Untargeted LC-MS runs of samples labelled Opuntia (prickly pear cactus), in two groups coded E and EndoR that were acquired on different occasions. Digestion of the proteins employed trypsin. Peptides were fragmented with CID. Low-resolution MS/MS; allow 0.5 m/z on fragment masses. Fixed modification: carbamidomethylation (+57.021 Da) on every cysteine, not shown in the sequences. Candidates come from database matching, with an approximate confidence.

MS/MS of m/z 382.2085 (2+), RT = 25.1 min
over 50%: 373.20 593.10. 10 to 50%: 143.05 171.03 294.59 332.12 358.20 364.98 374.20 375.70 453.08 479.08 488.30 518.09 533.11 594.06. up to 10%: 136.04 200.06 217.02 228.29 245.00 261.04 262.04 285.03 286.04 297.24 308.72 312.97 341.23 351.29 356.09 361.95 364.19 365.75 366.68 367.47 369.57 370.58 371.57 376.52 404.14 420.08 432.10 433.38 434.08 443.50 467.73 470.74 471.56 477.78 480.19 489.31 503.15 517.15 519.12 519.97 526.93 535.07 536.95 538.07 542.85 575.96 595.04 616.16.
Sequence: GINFANK
Match confidence: 85%
PTMs: none
Matched intensity: 46%
Bonds covered: 4 of 6
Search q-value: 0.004
Matched peaks: [(373.20, "p-H2O^2"), (593.10, "y5"), (594.06, "y5 iso1"), (143.05, "a2"), (171.03, "b2"), (479.08, "y4"), (332.12, "y3"), (285.03, "b3"), (480.19, "y4 iso1"), (432.10, "b4"), (503.15, "b5"), (261.04, "y2")]